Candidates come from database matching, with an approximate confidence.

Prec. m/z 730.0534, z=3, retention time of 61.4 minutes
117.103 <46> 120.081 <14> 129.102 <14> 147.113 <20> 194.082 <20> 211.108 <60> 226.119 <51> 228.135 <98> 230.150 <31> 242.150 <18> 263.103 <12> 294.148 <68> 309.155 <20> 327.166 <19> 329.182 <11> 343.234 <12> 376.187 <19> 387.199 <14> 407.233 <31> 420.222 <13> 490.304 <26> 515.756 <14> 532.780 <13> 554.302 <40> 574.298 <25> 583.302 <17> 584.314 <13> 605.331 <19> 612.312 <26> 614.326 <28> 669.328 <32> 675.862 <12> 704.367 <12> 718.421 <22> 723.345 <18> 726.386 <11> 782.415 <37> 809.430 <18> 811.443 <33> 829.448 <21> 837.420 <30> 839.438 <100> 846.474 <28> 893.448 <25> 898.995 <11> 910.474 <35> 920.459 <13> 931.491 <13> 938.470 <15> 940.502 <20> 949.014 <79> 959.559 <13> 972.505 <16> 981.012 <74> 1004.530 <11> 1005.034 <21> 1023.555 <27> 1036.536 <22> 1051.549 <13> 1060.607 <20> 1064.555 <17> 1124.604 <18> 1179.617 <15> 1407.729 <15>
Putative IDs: {"VQTERPQPQTLQLDFLM[Oxidation]K": "99%"}
Mods: oxidation on M17 | Chemical formula: C96H158N26O30S | Mass error: +1.2 ppm | Share of listed intensity explained: 76% | Backbone bonds with an ion: 13 of 17 | Protein's organism: Homo sapiens | Neutral mass: 2187.138 Da
Explained peaks:
117.103 <46> [unknown] 120.081 <14> [imm(F)] 129.102 <14> [y1-H2O+] 147.113 <20> [y1+] 194.082 <20> [unknown] 211.108 <60> [b2-NH3+] 226.119 <51> [internal PQ] 228.135 <98> [b2+] 230.150 <31> [y2-CH4SO+] 242.150 <18> [internal LQ] 263.103 <12> [internal DF] 294.148 <68> [y2+] 309.155 <20> [internal PQT-H2O] 327.166 <19> [internal PQT] 329.182 <11> [b3+] 343.234 <12> [y3-CH4SO+] 376.187 <19> [internal LDF] 387.199 <14> [internal TER] 407.233 <31> [y3+] 420.222 <13> [b7++] 490.304 <26> [y4-CH4SO+] 515.756 <14> [unknown] 532.780 <13> [b9++] 554.302 <40> [y4+] 574.298 <25> [b10-H2O++] 583.302 <17> [b10++] 584.314 <13> [unknown] 605.331 <19> [y5-CH4SO+] 612.312 <26> [unknown] 614.326 <28> [b5+] 669.328 <32> [y5+] 675.862 <12> [unknown] 704.367 <12> [unknown] 718.421 <22> [unknown] 723.345 <18> [unknown] 726.386 <11> [unknown] 782.415 <37> [y6+] 809.430 <18> [unknown] 811.443 <33> [a7+] 829.448 <21> [unknown] 837.420 <30> [unknown] 839.438 <100> [b7+] 846.474 <28> [y7-CH4SO+] 893.448 <25> [y7-NH3+] 898.995 <11> [unknown] 910.474 <35> [y7+] 920.459 <13> [unknown] 931.491 <13> [unknown] 938.470 <15> [unknown] 940.502 <20> [unknown] 949.014 <79> [y16-CH4SO++] 959.559 <13> [y8-CH4SO+] 972.505 <16> [y16-NH3++] 981.012 <74> [y16++] 1004.530 <11> [unknown] 1005.034 <21> [unknown] 1023.555 <27> [y8+] 1036.536 <22> [y17-NH3++] 1051.549 <13> [unknown] 1060.607 <20> [y9-CH4SO+] 1064.555 <17> [b9+] 1124.604 <18> [y9+] 1179.617 <15> [unknown] 1407.729 <15> [unknown]

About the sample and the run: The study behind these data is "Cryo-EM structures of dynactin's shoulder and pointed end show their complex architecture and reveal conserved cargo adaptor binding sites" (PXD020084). In terms of species, the sample is from Homo sapiens. Structural study of the dynactin complex combining cryo-EM with crosslinking mass spectrometry to build models of the shoulder and pointed end. Purified dynactin was crosslinked with BS3, digested, and crosslinked peptides were enriched by strong cation exchange and size exclusion chromatography fractionation before LC-MS/MS; crosslinks support subunit assignment. Sample conditions: run type: fraction series; material: purified dynactin complex from brain; treatment: BS3 crosslinking; dose: 1.5 mM BS3; time: 2 hours crosslinking at 4 °C; extract: strong cation exchange crosslink enrichment; fraction: SCX fractions 16-17. Proteolysis: trypsin. Analysis was carried out on Orbitrap Fusion Lumos.